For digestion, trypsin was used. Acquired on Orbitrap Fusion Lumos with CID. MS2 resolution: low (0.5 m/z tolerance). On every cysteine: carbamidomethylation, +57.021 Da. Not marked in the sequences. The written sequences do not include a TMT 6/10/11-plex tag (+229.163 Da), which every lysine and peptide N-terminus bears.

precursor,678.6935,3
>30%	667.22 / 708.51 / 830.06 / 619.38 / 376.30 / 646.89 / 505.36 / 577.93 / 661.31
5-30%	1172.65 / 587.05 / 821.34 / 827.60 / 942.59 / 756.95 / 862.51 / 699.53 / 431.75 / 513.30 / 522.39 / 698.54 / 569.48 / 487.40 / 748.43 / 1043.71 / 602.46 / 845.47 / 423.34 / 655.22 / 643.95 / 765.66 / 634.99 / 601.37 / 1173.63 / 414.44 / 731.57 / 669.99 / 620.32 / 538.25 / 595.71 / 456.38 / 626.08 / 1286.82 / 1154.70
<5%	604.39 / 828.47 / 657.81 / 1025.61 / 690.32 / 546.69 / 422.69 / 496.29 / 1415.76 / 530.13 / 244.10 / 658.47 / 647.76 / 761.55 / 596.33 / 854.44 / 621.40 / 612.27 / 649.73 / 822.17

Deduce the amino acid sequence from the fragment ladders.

Precursor neutral mass is 2033.059 Da (m/z 678.6935, charge state 3+).

Here is the y series, read from the C-terminus and starting from water plus a proton (19.018):
y1 376.30: +357.28 = K(+229.16)
y2 505.36: +129.06 = E
y3 619.38: +114.02 = N
y4 748.43: +129.05 = E
y5 862.51: +114.08 = N
From: last y ion; to: whole peptide (MH+); difference: 1171.56 = a stretch that the mass alone does not identify

Start at 1.007 (a proton) and follow the b series from the N-terminus:
b2 456.38: +455.37 = a gap that could be E + P, or L/I + L/I, after taking off the terminal +229.16
b3 569.48: +113.10 = L/I
b4 698.54: +129.06 = E
b5 827.60: +129.06 = E
b6 942.59: +114.99 = D
b7 1043.71: +101.12 = T
b8 1172.65: +128.94 = E
b9 1286.82: +114.17 = N
b10 1415.76: +128.94 = E
Interval from the last b ion to the full peptide (MH+ less H2O): 600.30 = a stretch that the mass alone does not identify

From these steps alone: [455.37 Da]LEEDTENENEK. Mass does not tell L from I, so L stands for either.

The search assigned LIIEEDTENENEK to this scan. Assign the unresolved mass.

- (tmt)-LI: calculated 455.331, observed 455.37
The peptide's calculated mass is 2033.057 Da.

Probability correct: 0.99
Assigned peaks: b10++ = 708.51, b12++ = 830.06, y3 = 619.38, y1 = 376.30, y2 = 505.36, b8-H2O++ = 577.93, b8 = 1172.65, b8++ = 587.05, b5 = 827.60, b6 = 942.59, y5 = 862.51, b10-H2O++ = 699.53, y5++ = 431.75, b7-H2O++ = 513.30, b7++ = 522.39, b4 = 698.54, b3 = 569.48, y2-H2O or y6-H2O++ = 487.40, y4 = 748.43, b7 = 1043.71, y3-NH3 = 602.46, y5-NH3 = 845.47, b9++ = 643.95, b11++ = 765.66, b9-H2O++ = 634.99, y3-H2O = 601.37, b8 isotope = 1173.63, y3 isotope = 620.32, b2 = 456.38, b9 = 1286.82, b8-H2O = 1154.70, y8++ = 604.39, b5 isotope = 828.47, b7-H2O = 1025.61, y6++ = 496.29, b10 = 1415.76